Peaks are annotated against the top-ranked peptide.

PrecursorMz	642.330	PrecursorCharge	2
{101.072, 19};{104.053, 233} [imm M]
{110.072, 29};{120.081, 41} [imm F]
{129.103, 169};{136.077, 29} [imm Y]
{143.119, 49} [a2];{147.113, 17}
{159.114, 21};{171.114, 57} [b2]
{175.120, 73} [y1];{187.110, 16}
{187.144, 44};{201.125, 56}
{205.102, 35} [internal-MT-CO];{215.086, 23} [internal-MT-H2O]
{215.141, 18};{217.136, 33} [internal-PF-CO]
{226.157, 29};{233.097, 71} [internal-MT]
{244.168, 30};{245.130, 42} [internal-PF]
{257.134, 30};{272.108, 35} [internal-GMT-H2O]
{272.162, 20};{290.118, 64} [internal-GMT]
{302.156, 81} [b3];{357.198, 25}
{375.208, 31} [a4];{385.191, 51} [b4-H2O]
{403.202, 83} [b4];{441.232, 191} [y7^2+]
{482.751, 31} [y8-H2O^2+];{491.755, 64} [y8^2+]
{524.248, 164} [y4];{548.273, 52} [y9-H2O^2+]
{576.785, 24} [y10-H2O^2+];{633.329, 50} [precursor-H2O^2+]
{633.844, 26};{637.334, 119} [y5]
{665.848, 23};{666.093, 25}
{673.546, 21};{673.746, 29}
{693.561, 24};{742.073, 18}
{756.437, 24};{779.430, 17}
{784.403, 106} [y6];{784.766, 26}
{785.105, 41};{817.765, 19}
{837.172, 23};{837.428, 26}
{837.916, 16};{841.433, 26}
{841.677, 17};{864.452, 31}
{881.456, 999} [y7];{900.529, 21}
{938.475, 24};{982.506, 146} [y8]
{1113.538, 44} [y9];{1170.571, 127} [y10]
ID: LGMTPFLGYER
Confidence: confident
Runners-up: none close
Modified residues: none | Formula: C59H90N14O16S | Calculated monoisotopic mass: 1282.6380 Da | Bond coverage: 8 of 10 | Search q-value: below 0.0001 | Measured neutral mass: 1282.645 Da | Order taken from the database: G8-E10

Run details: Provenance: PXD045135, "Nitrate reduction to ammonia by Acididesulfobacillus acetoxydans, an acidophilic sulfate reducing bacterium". This sample is of Acididesulfobacillus acetoxydans origin. Recorded for this sample: strain: DSM 29876; material: cells; medium: anoxic basal medium with glycerol and yeast extract; time: mid-exponential phase; treatment: sulfate as electron acceptor (20 mM sulfate). The sample was digested using trypsin. Instrument: Orbitrap Exploris 480; fragmentation: HCD.